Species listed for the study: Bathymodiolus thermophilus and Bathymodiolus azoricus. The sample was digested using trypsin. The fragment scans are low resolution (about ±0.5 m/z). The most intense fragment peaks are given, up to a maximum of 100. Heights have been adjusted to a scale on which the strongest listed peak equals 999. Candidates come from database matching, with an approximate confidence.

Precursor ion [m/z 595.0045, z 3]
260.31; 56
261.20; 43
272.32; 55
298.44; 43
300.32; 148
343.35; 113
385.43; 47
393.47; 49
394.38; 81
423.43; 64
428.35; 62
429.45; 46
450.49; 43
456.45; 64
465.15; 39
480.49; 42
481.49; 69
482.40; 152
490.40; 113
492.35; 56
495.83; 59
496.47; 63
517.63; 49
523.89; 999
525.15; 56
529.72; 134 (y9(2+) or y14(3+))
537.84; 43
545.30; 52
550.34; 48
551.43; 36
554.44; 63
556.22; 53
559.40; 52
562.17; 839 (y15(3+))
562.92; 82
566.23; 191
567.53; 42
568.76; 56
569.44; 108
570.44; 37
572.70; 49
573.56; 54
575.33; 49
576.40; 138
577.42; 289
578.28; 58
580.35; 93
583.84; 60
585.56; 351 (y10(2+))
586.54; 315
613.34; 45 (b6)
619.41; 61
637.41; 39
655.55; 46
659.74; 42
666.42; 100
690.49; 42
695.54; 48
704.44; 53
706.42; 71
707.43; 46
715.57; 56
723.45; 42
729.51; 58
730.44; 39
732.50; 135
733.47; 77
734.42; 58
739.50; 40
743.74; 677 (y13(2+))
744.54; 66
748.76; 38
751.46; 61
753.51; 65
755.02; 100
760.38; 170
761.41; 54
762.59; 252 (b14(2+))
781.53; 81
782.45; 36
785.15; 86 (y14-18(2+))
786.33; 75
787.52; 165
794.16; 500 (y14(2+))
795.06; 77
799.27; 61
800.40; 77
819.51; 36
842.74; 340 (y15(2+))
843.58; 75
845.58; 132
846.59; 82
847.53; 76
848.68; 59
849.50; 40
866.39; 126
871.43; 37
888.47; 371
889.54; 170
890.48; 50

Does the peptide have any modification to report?
Nope.

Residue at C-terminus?
That is lysine (K).

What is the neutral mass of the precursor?
1781.992 Da, which is the difference m/z − 1.00728 multiplied by 3.

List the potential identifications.
VPTPAFISIKEPQDLK (95%)

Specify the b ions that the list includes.
b6 and b14.